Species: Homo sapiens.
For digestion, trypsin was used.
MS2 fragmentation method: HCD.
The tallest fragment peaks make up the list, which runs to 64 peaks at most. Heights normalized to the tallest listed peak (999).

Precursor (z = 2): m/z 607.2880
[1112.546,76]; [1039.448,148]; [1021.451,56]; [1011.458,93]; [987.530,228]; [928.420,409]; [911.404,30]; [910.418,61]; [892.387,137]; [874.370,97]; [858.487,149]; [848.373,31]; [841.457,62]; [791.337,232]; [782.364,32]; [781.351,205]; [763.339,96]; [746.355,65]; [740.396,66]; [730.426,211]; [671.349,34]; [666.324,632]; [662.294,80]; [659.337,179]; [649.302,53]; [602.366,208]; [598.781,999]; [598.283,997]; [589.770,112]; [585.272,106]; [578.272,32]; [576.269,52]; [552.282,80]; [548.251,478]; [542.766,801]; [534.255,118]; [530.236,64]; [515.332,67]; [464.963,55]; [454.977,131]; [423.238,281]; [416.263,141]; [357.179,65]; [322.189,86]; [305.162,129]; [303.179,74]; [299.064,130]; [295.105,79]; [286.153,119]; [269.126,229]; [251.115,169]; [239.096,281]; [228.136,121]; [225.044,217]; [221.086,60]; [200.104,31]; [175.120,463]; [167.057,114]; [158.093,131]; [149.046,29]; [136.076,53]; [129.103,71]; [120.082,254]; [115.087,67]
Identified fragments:
mz,ion
598.781,precursor-H2O 2+ isotope
598.283,precursor-H2O 2+
542.766,y8 2+
666.324,y5
548.251,b4
175.120,y1
928.420,y7
423.238,y3
120.082,imm(F)
791.337,b6
269.126,b2-NH3
781.351,y6
1039.448,b8
892.387,b7
158.093,y1-NH3
305.162,y2-NH3
286.153,b2
534.255,y8-NH3 2+
874.370,b7-H2O
763.339,y6-H2O
1011.458,a8
322.189,y2
552.282,y4
662.294,b5
530.236,b4-H2O
910.418,y7-H2O
1021.451,b8-H2O
649.302,y5-NH3
Interpretation: ERFDNETFR (prob. 99%)
Modifications: none
Calculated monoisotopic mass: 1212.5523 Da
Precursor error: +7.5 ppm
Intensity explained: 67%
Protein match: Bone morphogenetic protein 7 (BMP7, P18075)
Residues: 183-191
Species: Homo sapiens